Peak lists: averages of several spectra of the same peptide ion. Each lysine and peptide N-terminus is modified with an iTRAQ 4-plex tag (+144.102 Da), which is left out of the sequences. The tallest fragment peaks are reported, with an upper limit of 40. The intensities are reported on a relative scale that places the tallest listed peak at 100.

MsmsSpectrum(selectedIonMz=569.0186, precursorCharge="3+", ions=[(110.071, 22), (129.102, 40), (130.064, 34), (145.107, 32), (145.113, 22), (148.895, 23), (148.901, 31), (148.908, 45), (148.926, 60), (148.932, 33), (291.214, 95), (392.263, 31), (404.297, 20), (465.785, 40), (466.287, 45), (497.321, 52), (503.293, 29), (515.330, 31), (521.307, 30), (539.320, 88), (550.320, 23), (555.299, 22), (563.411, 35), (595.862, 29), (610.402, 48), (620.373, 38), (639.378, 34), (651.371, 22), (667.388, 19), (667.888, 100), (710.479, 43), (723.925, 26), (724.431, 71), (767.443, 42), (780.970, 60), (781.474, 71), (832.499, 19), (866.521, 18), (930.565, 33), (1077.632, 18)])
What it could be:
* LLGSIFGYFKK (0.99)
Monoisotopic mass: 1704.0340 Da
Share of listed intensity explained: 52%
Bonds covered: 10 of 10
Residues whose order the peaks leave open: none
Labelled peaks: y9^2 = 667.888, y1 = 291.214, y6^2 = 539.320, y10^2 = 724.431, b4-18 = 497.321, b5-18 = 610.402, y5^2 isotope = 466.287, y3 = 710.479, y5^2 = 465.785, y2 = 563.411, y8^2 = 639.378, y5 = 930.565, whole tag = 145.107, b4 = 515.330, y7^2 = 595.862, b7 = 832.499, y6 = 1077.632

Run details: The sample under study is from Plasmodium falciparum. Ion dissociation was performed by HCD.